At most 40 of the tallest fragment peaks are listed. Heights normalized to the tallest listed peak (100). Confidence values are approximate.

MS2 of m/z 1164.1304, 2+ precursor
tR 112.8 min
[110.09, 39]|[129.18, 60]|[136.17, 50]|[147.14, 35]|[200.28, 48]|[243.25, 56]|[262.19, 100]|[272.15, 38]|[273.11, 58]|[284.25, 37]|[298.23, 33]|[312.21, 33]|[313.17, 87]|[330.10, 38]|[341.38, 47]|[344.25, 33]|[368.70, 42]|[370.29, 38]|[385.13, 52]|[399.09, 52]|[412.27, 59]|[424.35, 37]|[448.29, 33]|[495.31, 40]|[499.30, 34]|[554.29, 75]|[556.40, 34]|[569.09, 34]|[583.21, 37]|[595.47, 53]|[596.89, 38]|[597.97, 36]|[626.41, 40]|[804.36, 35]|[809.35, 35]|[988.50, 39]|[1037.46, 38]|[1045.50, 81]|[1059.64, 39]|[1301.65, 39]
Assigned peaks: y2 +SR (262.19) | y4 +AD (448.29) | y8 (804.36) | y10 +AL (988.50) | y11 +G (1045.50) | y13 +AK[Carbamidomethyl] (1301.65) | b3 +QAI (313.17) | b4 +V (412.27)
Putative peptide: QAIVAEVSEVAK[Carbamidomethyl]GALSAVVADSR - 40%

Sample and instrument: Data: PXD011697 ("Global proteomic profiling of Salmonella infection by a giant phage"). Sample conditions: organism: Salmonella enterica serovar Typhimurium; material: cells; medium: M9CA medium with glucose. Enzyme used for proteolysis: trypsin. Instrument = Orbitrap Fusion Lumos. The fragment scans are low resolution (about ±0.5 m/z).